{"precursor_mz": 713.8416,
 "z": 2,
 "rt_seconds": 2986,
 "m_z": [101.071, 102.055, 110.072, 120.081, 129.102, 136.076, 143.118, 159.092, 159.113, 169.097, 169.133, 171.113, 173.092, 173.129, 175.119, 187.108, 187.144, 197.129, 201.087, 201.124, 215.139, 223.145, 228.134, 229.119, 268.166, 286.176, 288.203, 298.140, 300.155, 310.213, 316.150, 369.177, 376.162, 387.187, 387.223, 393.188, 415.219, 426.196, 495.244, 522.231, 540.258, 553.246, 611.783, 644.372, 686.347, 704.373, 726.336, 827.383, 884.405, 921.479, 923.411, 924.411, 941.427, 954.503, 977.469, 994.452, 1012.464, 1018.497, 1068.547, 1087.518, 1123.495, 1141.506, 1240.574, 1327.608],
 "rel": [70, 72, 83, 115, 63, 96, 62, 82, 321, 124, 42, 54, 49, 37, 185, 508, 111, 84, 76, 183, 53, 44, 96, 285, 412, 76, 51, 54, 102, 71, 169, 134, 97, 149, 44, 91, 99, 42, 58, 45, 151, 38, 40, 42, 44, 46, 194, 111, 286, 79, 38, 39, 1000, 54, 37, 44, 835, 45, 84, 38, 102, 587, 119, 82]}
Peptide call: VSVEAGGTWFW[+31.9898]R
ID confidence: highly likely, 90%
Also possible: none close
Modifications: dioxidation on W11 | Molecular formula: C66H91N17O19 | Calculated monoisotopic mass: 1425.6677 Da | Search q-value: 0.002 | Neutral mass: 1425.669 Da | Stretches of unproven order: none
Interpreted peaks: y1 (175.119); y2 (393.188); y3 (540.258); y4 (726.336); y5 (827.383); y6 (884.405); y7 (941.427); y8 (1012.464); y9 (1141.506); y10 (1240.574); y11 (1327.608); b2 (187.108); b3 (286.176); b4 (415.219); y2-17 (376.162); y7-18 (923.411); y8-18 (994.452); y9-18 (1123.495); y10-18^2 (611.783); b2-18 (169.097); b3-18 (268.166); a2 (159.113); a4 (387.223); int EA-28 (173.092); int EA (201.087); int VE-28 (201.124); int VE (229.119); int SVE-18 (298.140); int VEA (300.155); int SVE (316.150); int SVEA (387.187); immonium E (102.055); immonium F (120.081); immonium W (159.092); y7-18 isotope (924.411)

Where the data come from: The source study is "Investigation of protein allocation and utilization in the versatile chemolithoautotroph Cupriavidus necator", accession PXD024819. The sample analysed here came from Cupriavidus necator H16. Sample conditions: strain: H16 (DSM 428); genome: GCA_000009285.2; material: whole cells; setting: chemostat steady state; medium: minimal medium, ammonium limitation (fructose carbon source); dilution rate: 0.25 per hour. Enzymatic digestion was performed using trypsin. Spectra were acquired by HCD fragmentation; the instrument was Q Exactive HF.